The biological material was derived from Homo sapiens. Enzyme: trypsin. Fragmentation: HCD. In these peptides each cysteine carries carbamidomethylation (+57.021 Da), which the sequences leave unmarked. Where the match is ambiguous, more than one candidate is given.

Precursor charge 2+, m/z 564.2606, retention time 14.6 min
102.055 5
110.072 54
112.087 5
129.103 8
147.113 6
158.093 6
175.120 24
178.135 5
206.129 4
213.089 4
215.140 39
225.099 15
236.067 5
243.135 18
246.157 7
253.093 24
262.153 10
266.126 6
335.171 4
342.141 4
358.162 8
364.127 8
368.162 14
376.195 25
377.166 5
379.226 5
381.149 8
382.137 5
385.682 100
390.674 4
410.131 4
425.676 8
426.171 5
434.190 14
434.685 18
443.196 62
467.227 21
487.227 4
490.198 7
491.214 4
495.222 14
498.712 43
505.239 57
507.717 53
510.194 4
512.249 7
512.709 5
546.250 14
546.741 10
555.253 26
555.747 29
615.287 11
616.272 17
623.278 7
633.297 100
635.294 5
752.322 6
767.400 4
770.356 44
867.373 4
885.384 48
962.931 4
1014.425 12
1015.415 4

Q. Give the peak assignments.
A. 102.055 immonium E | 110.072 immonium H | 112.087 immonium R-NH3 | 158.093 y(1)-NH3 | 175.120 y(1) | 215.140 a(2) | 225.099 internal N[Deamidated]H-CO | 243.135 b(2) | 253.093 internal N[Deamidated]H | 262.153 y(2) | 266.126 internal HQ | 358.162 b(3) | 364.127 internal EN[Deamidated]H-H2O | 376.195 y(3) | 377.166 y(6)-NH3^2 | 382.137 internal EN[Deamidated]H | 385.682 y(6)^2 | 434.190 y(7)-H2O^2 | 434.685 y(7)-NH3^2 | 443.196 y(7)^2 | 467.227 a(4) | 487.227 y(4)-H2O | 495.222 b(4) | 498.712 y(8)-H2O^2 | 505.239 y(4) | 507.717 y(8)^2 | 510.194 internal EN[Deamidated]HQ | 555.253 p-H2O^2 | 555.747 p-NH3^2 | 615.287 y(5)-H2O | 616.272 y(5)-NH3 | 623.278 b(5) | 633.297 y(5) | 752.322 b(6) | 770.356 y(6) | 867.373 y(7)-H2O | 885.384 y(7) | 1014.425 y(8)

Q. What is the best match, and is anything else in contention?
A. LEN[Deamidated]HQENSR (0.99)

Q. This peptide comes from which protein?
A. Cell growth-regulating nucleolar protein (LYAR, Q9NX58), residues 208 to 216.

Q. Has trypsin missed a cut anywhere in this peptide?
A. No missed cleavages.

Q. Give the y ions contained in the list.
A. y1, y2, y3, y4, y5, y6, y7 and y8.